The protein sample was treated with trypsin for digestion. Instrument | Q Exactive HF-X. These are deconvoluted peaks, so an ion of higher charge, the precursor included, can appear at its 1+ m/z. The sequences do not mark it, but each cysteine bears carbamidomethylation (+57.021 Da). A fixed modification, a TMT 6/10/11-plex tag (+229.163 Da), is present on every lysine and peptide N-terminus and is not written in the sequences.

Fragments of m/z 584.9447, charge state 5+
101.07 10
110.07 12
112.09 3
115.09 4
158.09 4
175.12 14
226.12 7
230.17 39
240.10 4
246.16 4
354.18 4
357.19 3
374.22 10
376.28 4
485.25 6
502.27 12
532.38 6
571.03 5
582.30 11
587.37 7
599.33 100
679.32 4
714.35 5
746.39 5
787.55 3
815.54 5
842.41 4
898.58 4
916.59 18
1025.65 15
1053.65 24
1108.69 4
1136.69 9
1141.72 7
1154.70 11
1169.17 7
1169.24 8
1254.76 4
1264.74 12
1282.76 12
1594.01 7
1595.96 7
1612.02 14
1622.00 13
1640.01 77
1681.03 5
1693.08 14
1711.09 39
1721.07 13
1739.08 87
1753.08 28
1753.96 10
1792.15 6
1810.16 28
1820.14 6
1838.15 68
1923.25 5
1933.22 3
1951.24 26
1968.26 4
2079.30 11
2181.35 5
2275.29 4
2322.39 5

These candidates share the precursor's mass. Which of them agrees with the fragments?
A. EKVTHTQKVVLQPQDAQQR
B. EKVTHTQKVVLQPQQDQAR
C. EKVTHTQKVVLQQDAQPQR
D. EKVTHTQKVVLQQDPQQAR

Answer D: EKVTHTQKVVLQQDPQQAR. The number of matched b and y ions is 13 for A, 14 for B, 15 for C and 18 for D.

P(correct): 99%
Peak labels: 101.07 -> immonium Q, 110.07 -> immonium H, 112.09 -> immonium R-NH3, 158.09 -> y1-NH3, 175.12 -> y1, 226.12 -> internal-PQ, 230.17 -> whole tag, 246.16 -> y2, 354.18 -> internal-PQQ, 357.19 -> y3-NH3, 374.22 -> y3, 485.25 -> y4-NH3, 502.27 -> y4, 582.30 -> y5-NH3, 587.37 -> internal-TQK, 599.33 -> y5, 714.35 -> y6, 787.55 -> a3, 815.54 -> b3, 842.41 -> y7, 898.58 -> b4-H2O, 916.59 -> b4, 1025.65 -> a5, 1053.65 -> b5, 1136.69 -> b6-H2O, 1154.70 -> b6, 1254.76 -> a7, 1264.74 -> b7-H2O, 1282.76 -> b7, 1612.02 -> a8, 1622.00 -> b8-H2O, 1640.01 -> b8, 1711.09 -> a9, 1721.07 -> b9-H2O, 1739.08 -> b9, 1810.16 -> a10, 1820.14 -> b10-H2O, 1838.15 -> b10, 1923.25 -> a11, 1933.22 -> b11-H2O, 1951.24 -> b11, 2079.30 -> b12, 2322.39 -> b14